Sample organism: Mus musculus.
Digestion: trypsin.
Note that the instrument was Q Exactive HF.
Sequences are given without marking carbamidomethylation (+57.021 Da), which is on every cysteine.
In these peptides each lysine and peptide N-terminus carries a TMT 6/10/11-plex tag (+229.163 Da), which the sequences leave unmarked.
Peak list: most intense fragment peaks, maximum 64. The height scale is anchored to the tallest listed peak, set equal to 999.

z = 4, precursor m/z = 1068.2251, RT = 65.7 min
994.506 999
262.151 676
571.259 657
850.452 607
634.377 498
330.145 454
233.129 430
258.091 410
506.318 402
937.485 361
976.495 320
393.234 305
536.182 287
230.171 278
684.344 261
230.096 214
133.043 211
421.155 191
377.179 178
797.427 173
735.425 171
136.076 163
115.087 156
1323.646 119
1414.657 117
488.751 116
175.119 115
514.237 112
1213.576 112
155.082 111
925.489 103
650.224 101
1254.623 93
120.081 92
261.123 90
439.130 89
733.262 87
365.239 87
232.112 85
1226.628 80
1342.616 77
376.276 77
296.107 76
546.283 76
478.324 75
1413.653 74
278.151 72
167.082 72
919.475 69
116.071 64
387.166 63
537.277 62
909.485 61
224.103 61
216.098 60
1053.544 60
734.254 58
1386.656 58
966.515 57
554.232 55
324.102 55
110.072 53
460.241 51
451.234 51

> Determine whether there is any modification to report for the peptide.
No.

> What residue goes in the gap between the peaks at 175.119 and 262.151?
Difference 87.032, in line with serine (S) (residue mass 87.032).

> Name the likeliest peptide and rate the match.
YIQTDSGPYCVPCYDNTFANTCAECQQLIGHDSR, probability 99%

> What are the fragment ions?
m/z 175.119: y1
m/z 262.151: y2
m/z 377.179: y3
m/z 514.237: y4
m/z 571.259: y5
m/z 684.344: y6
m/z 797.427: y7
m/z 925.489: y8
m/z 1053.544: y9
m/z 1213.576: y10
m/z 1342.616: y11
m/z 1413.653: y12
m/z 393.234: b1
m/z 506.318: b2
m/z 634.377: b3
m/z 735.425: b4
m/z 850.452: b5
m/z 937.485: b6
m/z 994.506: b7
m/z 1254.623: b9
m/z 1414.657: b10
m/z 554.232: y5-NH3
m/z 919.475: b6-H2O
m/z 976.495: b7-H2O
m/z 365.239: a1
m/z 478.324: a2
m/z 909.485: a6
m/z 966.515: a7
m/z 1226.628: a9
m/z 1386.656: a10
m/z 155.082: int. GP
m/z 216.098: int. NT
m/z 230.096: int. PC-CO
m/z 233.129: int. PY-CO
m/z 258.091: int. PC
m/z 261.123: int. PY
m/z 296.107: int. YC-CO
m/z 324.102: int. YC
m/z 421.155: int. PYC
m/z 439.130: int. CYD
m/z 536.182: int. PCYD
m/z 650.224: int. PCYDN
m/z 110.072: imm(H)
m/z 120.081: imm(F)
m/z 133.043: imm(C(cam))
m/z 136.076: imm(Y)
m/z 230.171: intact tag